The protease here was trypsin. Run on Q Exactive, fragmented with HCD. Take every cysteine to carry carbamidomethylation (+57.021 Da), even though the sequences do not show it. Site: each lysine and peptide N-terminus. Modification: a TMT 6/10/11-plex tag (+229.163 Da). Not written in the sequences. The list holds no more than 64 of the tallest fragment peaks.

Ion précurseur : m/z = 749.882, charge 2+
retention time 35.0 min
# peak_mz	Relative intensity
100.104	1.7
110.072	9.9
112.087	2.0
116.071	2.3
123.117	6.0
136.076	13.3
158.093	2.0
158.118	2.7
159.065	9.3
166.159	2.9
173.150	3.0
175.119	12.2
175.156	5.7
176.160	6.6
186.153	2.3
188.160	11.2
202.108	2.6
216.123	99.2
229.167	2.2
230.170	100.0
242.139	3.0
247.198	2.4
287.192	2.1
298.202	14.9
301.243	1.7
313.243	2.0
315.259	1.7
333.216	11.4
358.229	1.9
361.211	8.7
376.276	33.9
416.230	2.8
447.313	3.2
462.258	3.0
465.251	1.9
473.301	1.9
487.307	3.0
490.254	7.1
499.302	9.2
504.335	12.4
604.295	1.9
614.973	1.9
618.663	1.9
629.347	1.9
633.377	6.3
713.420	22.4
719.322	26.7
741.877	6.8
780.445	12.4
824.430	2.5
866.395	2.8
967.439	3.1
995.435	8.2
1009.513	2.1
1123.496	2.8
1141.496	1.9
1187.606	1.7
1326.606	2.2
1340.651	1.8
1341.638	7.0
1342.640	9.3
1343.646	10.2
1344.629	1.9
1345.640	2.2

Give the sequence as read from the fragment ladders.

Precursor (2+) at m/z 749.882: neutral mass 1497.749 Da.

We read the y series from the C-terminus, starting from water plus a proton (19.018):
y1 376.276: +357.258 = K(+229.16)
y2 504.335: +128.059 = Q
y3 633.377: +129.042 = E
y4 780.445: +147.068 = F
y6 1009.513: +229.068 = a gap (could be D + N, in either order)
Difference between MH+ and the last y ion: 489.24 = a gap (could be E + M, after taking off the terminal +229.16, in either order)

b ladder (N-terminus first), start = proton (1.007):
b1 361.211: +360.204 = M with the terminal +229.16
b2 490.254: +129.043 = E
b3 604.295: +114.041 = N
b4 719.322: +115.027 = D
b5 866.395: +147.073 = F
b6 995.435: +129.040 = E
b7 1123.496: +128.061 = Q
Last b ion to MH+ minus water: 357.25 = K(+229.16)

The spectrum matches MENDFEQK, whose calculated mass is 1497.754 Da.

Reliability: probable, 90%
What each peak is: 376.276 -> y1, 504.335 -> y2, 633.377 -> y3, 780.445 -> y4, 1009.513 -> y6, 361.211 -> b1, 490.254 -> b2, 604.295 -> b3, 719.322 -> b4, 866.395 -> b5, 995.435 -> b6, 1123.496 -> b7, 487.307 -> y2-17, 333.216 -> a1, 462.258 -> a2, 967.439 -> a6, 230.170 -> tag ion